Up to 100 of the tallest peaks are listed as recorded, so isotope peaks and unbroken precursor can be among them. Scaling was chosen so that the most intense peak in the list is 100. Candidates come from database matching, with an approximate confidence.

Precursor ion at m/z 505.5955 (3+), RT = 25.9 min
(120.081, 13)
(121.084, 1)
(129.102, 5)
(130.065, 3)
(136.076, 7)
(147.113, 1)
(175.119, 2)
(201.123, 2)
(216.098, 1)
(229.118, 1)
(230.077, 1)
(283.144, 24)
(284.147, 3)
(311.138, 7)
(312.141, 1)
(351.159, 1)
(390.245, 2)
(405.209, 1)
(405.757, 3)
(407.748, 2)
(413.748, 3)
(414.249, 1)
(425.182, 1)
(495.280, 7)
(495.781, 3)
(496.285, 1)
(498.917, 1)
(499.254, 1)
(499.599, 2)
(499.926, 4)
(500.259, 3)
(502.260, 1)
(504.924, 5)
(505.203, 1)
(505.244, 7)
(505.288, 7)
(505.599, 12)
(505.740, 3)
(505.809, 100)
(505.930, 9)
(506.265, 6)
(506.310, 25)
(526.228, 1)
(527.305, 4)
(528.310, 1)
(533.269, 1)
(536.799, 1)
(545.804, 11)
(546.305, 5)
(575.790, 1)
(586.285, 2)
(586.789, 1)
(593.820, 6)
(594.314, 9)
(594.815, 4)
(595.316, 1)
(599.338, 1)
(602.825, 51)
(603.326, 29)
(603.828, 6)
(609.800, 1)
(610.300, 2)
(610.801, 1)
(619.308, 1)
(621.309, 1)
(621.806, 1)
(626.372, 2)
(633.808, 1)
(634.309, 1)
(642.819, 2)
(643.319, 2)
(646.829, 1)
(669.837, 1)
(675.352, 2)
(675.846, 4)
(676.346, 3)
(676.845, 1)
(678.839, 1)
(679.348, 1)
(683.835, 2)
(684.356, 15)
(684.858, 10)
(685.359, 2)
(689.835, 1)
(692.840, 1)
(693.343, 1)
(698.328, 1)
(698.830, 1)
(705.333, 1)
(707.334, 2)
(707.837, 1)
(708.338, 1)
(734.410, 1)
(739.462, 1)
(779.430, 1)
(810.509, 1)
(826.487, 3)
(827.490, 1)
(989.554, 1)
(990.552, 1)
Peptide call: FYNTYSLVHSKR 99%
Calculated mass: 1513.7678 Da
Share of listed intensity explained: 58%
Backbone bonds with an ion: 10 of 11
Observed mass: 1513.765 Da
Annotation: 175.12 -> y1, 390.25 -> y3, 527.31 -> y4, 626.37 -> y5, 739.46 -> y6, 826.49 -> y7, 413.75 -> y7^2, 989.55 -> y8, 495.28 -> y8^2, 545.80 -> y9^2, 602.83 -> y10^2, 684.36 -> y11^2, 311.14 -> b2, 425.18 -> b3, 526.23 -> b4, 536.80 -> y9-H2O^2, 593.82 -> y10-H2O^2, 594.31 -> y10-NH3^2, 675.35 -> y11-H2O^2, 675.85 -> y11-NH3^2, 283.14 -> a2, 499.93 -> p-NH3^3, 505.60 -> p^3, 201.12 -> int. SL, 216.10 -> int. NT, 120.08 -> imm(F), 136.08 -> imm(Y), 121.08 -> imm(F) isotope, 284.15 -> a2 isotope, 312.14 -> b2 isotope, 414.25 -> y7^2 isotope, 495.78 -> y8^2 isotope, 496.29 -> y8^2 2nd isotope, 500.26 -> p-NH3^3 isotope, 505.93 -> p^3 isotope, 506.27 -> p^3 2nd isotope, 528.31 -> y4 isotope, 546.31 -> y9^2 isotope, 594.82 -> y10-NH3^2 isotope, 595.32 -> y10-NH3^2 2nd isotope, 603.33 -> y10^2 isotope, 603.83 -> y10^2 2nd isotope, 676.35 -> y11-NH3^2 isotope, 676.85 -> y11-NH3^2 2nd isotope, 684.86 -> y11^2 isotope, 685.36 -> y11^2 2nd isotope, 827.49 -> y7 isotope, 990.55 -> y8 isotope

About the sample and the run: Recorded for this sample: run type: standard. The fragments were produced by HCD. These are synthetic peptides, not a digest.